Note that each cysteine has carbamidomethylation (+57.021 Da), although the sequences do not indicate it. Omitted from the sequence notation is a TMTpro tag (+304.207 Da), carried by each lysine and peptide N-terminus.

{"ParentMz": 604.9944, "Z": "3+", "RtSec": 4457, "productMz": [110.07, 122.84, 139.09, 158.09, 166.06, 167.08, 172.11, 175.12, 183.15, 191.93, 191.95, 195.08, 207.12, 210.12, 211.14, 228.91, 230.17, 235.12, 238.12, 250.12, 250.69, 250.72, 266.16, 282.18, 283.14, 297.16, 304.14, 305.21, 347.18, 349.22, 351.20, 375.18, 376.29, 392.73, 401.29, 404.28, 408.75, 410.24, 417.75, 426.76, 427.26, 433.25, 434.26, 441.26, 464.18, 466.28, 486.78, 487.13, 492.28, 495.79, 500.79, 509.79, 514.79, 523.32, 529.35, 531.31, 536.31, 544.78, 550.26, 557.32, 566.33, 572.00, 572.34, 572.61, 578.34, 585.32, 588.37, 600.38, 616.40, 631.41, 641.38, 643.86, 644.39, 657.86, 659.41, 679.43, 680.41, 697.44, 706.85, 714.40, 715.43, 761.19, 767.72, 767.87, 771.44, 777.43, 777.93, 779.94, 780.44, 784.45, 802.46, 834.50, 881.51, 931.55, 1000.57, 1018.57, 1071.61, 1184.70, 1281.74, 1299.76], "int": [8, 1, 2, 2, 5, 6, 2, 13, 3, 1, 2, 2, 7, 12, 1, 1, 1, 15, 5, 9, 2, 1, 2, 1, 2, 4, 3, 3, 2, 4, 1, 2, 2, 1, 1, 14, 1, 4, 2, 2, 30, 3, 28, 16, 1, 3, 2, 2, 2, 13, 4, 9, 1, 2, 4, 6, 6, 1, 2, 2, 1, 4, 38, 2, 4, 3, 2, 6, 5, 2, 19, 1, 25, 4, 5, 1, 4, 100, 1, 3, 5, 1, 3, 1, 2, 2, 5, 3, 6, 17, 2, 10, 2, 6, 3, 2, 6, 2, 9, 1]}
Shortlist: {"EPLAS[+79.9663]PHPAQLLR": "confident"}
Mods: phosphorylation on S5
Molecular formula: C72[13C]7H131N20[15N]2O24P
Theoretical neutral mass: 1811.9620 Da
Mass error: -0.3 ppm
Bond coverage: 11 of 12
Protein match: Apoptotic chromatin condensation inducer in the nucleus (Acin1, Q9JIX8)
Position in protein: 464-476
Precursor neutral mass: 1811.961 Da
Order taken from the database: none
Peaks accounted for: 110.07 -> immonium H, 158.09 -> y1-NH3, 175.12 -> y1, 183.15 -> int PL-CO, 207.12 -> int PH-CO, 211.14 -> int PL, 235.12 -> int PH, 282.18 -> int PLA, 297.16 -> int PAQ, 305.21 -> tag ion, 349.22 -> y6(2+), 401.29 -> y3, 410.24 -> int PAQL, 417.75 -> y7(2+), 434.26 -> b1, 466.28 -> y8(2+), 500.79 -> y9-H3PO4(2+), 509.79 -> b7-H3PO4(2+), 523.32 -> int PAQLL, 529.35 -> y4, 531.31 -> b2, 536.31 -> y10-H3PO4(2+), 572.34 -> prec-H3PO4(3+), 600.38 -> y5, 616.40 -> a3, 641.38 -> y12-H3PO4(2+), 644.39 -> b3, 657.86 -> b10-H3PO4(2+), 680.41 -> y6-NH3, 697.44 -> y6, 706.85 -> b10(2+), 714.40 -> b11-H3PO4(2+), 715.43 -> b4, 784.45 -> b5-H3PO4, 834.50 -> y7, 881.51 -> b6-H3PO4, 931.55 -> y8, 1000.57 -> y9-H3PO4, 1018.57 -> b7-H3PO4, 1071.61 -> y10-H3PO4, 1184.70 -> y11-H3PO4, 1281.74 -> y12-H3PO4

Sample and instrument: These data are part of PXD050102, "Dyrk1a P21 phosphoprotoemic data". The sample material stems from Mus musculus. The sample: material: whole brain; time: postnatal day 21; extract: phosphopeptide immunoaffinity enrichment. The digest was prepared with trypsin. Recorded with HCD fragmentation (instrument: Orbitrap Fusion).